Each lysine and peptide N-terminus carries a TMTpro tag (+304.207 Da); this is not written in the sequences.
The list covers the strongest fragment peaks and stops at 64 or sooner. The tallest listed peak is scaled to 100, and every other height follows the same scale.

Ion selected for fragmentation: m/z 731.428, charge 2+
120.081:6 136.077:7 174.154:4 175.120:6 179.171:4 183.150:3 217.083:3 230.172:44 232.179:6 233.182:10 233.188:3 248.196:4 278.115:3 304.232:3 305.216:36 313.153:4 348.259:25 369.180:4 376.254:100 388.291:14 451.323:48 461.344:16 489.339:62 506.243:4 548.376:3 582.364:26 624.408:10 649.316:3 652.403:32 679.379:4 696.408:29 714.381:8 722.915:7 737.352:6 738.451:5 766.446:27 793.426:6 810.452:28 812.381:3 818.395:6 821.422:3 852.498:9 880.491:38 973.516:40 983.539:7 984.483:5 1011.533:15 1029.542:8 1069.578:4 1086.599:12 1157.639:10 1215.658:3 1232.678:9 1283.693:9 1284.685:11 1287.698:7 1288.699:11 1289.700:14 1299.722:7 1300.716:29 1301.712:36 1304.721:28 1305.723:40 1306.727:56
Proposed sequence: AIYNNMK
Posterior probability: 99%
Modified residues: only the fixed ones; Molecular formula: C53[13C]14H110N12[15N]4O17S; Calculated mass: 1460.8307 Da; Intensity explained: 58%; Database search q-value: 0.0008; Precursor neutral mass: 1460.841 Da; Order not shown by the fragments: none
Assigned peaks: [(136.077, "Y immonium"), (278.115, "int. YN"), (305.216, "intact tag"), (348.259, "a1"), (376.254, "b1"), (451.323, "y1"), (461.344, "a2"), (489.339, "b2"), (582.364, "y2"), (624.408, "a3"), (652.403, "b3"), (679.379, "y3-NH3"), (696.408, "y3"), (722.915, "parent-NH3++"), (738.451, "a4"), (766.446, "b4"), (793.426, "y4-NH3"), (810.452, "y4"), (852.498, "a5"), (880.491, "b5"), (973.516, "y5"), (983.539, "a6"), (1011.533, "b6"), (1069.578, "y6-NH3"), (1086.599, "y6")]

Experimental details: The biological material was derived from Mus musculus. Peptides were produced with trypsin as the protease. The instrument in this experiment was Orbitrap Exploris 480; ions were fragmented by HCD.